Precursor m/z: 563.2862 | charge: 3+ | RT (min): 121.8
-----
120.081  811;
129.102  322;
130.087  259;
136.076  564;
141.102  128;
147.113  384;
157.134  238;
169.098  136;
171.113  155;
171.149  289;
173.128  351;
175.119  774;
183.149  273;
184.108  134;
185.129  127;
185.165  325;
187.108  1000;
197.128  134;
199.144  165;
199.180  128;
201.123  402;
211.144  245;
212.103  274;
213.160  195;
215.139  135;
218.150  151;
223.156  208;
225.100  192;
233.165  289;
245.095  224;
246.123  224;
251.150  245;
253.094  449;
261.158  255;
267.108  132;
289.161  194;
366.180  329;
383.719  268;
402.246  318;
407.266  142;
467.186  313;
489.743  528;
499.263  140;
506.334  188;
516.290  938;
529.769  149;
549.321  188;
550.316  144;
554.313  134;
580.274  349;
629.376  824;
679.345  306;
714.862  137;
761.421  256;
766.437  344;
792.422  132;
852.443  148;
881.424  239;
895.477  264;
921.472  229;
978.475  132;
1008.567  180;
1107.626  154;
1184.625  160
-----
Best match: ASTPM[Oxidation]YFLSEEIRK - 0.90
Elemental formula: C75H118N18O24S
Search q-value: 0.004
Neutral mass: 1686.837 Da
Order not shown by the fragments: A1-T3, P4-M5, Y6-L8, S9-R13
Assigned peaks:
-----
120.081  811 "Imm-F";
129.102  322 "y1-H2O";
130.087  259 "y1-NH3";
136.076  564 "Imm-Y";
141.102  128 "n/a";
147.113  384 "y1";
157.134  238 "n/a";
169.098  136 "n/a";
171.113  155 "n/a";
171.149  289 "n/a";
173.128  351 "n/a";
175.119  774 "n/a";
183.149  273 "n/a";
184.108  134 "n/a";
185.129  127 "n/a";
185.165  325 "n/a";
187.108  1000 "n/a";
197.128  134 "n/a";
199.144  165 "n/a";
199.180  128 "n/a";
201.123  402 "n/a";
211.144  245 "n/a";
212.103  274 "n/a";
213.160  195 "n/a";
215.139  135 "n/a";
218.150  151 "n/a";
223.156  208 "n/a";
225.100  192 "n/a";
233.165  289 "n/a";
245.095  224 "n/a";
246.123  224 "n/a";
251.150  245 "n/a";
253.094  449 "n/a";
261.158  255 "n/a";
267.108  132 "n/a";
289.161  194 "n/a";
366.180  329 "n/a";
383.719  268 "n/a";
402.246  318 "n/a";
407.266  142 "n/a";
467.186  313 "n/a";
489.743  528 "n/a";
499.263  140 "n/a";
506.334  188 "n/a";
516.290  938 "n/a";
529.769  149 "n/a";
549.321  188 "n/a";
550.316  144 "n/a";
554.313  134 "n/a";
580.274  349 "n/a";
629.376  824 "n/a";
679.345  306 "n/a";
714.862  137 "y11++";
761.421  256 "y6";
766.437  344 "n/a";
792.422  132 "n/a";
852.443  148 "n/a";
881.424  239 "n/a";
895.477  264 "n/a";
921.472  229 "n/a";
978.475  132 "n/a";
1008.567  180 "n/a";
1107.626  154 "n/a";
1184.625  160 "y9"
-----

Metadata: The study covers Caenorhabditis elegans and Homo sapiens. The peptides come from proteins digested with trypsin. Instrument used: Q Exactive HF. Fragmentation used: HCD.